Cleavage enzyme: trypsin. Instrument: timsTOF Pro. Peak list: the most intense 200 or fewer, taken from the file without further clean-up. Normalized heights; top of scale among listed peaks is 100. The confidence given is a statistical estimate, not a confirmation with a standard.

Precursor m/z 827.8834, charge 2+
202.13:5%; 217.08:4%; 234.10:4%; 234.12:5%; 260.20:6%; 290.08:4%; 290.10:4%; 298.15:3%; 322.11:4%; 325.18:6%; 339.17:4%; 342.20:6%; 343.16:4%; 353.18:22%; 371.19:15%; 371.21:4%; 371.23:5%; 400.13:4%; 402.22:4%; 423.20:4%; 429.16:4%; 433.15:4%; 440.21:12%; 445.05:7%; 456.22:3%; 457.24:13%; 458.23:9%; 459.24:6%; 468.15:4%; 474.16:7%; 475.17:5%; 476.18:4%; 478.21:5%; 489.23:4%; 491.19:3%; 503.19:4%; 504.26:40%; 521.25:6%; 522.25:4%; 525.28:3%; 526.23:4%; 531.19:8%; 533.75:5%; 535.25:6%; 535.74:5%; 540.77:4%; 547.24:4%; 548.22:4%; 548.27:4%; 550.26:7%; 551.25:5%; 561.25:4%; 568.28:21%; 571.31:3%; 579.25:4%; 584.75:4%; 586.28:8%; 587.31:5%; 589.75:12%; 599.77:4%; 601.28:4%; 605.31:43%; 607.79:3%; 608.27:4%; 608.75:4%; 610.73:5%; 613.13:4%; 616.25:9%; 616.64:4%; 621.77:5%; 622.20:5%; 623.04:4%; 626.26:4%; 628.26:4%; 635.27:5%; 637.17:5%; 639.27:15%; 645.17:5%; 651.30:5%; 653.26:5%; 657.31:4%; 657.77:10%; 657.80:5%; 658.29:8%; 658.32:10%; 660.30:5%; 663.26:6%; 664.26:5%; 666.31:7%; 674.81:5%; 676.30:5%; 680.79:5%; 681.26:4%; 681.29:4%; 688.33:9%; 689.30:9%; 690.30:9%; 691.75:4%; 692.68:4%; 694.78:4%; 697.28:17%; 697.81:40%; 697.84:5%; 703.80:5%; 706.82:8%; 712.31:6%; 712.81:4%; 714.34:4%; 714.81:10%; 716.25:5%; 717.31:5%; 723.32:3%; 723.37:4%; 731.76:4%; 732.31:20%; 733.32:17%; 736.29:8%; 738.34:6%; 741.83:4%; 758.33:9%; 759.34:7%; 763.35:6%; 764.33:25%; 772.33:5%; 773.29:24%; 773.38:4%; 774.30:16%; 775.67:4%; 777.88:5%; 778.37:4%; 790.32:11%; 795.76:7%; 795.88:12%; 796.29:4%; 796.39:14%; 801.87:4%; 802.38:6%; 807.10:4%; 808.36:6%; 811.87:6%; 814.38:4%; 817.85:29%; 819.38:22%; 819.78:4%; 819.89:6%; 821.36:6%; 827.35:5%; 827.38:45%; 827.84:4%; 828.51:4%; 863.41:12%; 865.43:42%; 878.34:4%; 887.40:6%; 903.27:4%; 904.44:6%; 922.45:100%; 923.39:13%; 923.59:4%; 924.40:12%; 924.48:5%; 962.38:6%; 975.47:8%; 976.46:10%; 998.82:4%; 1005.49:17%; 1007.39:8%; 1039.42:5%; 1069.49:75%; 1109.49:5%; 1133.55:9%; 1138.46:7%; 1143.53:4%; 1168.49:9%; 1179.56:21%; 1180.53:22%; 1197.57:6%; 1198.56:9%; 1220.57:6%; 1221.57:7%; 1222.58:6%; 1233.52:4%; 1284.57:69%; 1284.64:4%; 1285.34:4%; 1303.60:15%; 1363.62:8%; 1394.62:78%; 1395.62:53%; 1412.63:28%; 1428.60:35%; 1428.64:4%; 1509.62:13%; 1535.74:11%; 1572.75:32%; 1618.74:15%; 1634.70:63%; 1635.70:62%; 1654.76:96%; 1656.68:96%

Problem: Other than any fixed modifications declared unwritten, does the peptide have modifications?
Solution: Yes. To be listed: oxidation on M6.

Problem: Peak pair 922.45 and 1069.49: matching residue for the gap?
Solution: The residue matching the gap of 147.04 is methionine (M) with oxidation, residue mass 147.04.

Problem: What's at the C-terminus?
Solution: Lysine, K.

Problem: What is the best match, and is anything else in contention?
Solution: ELQSQM[Oxidation]GPYTDELK
Assignment confidence: 99%

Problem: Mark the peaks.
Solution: y8 (922.45) | precursor (1654.76) | y12-H2O (1394.62) | y9 (1069.49) | y11 (1284.57) | y12-H2O iso1 (1395.62) | y5 (605.31) | y7 (865.43) | y4 (504.26) | y12-H2O++ (697.81) | y12 (1412.63) | b3-H2O (353.18) | y10-NH3 (1180.53) | b5-H2O (568.28) | y9-CH4SO (1005.49) | b3 (371.19) | precursor-CH4SO++ iso1 (796.39) | internal-LQSQ (457.24) | precursor-CH4SO++ (795.88) | b4-H2O (440.21) | b4 (458.23) | y10-CH4SO (1133.55) | b5 (586.28) | y12++ (706.82) | y11-CH4SO iso1 (1221.57) | y11-CH4SO iso2 (1222.58) | y8-H2O (904.44) | b8 (887.40) | y2 (260.20) | y13++ (763.35) | y9++ (535.25) | y11-CH4SO (1220.57) | y3-H2O (371.23) | b7-H2O (772.33) | internal-QSQM[Oxidation] (491.19)